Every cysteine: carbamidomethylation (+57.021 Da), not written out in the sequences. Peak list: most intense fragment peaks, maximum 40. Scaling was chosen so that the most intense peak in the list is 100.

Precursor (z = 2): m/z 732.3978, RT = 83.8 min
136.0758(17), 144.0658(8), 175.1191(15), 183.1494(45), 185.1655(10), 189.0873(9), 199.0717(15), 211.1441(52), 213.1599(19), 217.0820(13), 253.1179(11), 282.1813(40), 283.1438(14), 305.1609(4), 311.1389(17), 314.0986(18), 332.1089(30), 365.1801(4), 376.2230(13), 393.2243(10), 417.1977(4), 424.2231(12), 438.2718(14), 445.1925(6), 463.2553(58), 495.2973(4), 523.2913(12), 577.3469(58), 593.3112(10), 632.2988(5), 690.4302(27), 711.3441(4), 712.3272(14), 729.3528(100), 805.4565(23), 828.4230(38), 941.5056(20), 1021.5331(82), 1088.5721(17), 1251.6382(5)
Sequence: LVYFIVPPESSGR
Match probability: 0.99
Modified residues: none
Precursor mass error: -0.7 ppm
Matched intensity: 35%
Bond coverage: 7 of 12
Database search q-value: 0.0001
Organism: Cajanus cajan
Fragment assignments:
y1 175.1191
y6 632.2988
y7 729.3528
y7^2+ 365.1801
y8 828.4230
y9 941.5056
y10 1088.5721
y11 1251.6382
b2 213.1599
b3 376.2230
b4 523.2913
y7-H2O 711.3441
y7-NH3 712.3272
a2 185.1655
a4 495.2973
int YFI 424.2231
immonium Y 136.0758

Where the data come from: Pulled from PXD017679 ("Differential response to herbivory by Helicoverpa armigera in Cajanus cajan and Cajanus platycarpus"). Sampled organism(s): Cajanus cajan. The sample: material: leaf. Protease used: trypsin. The peptides were measured on Q Exactive HF.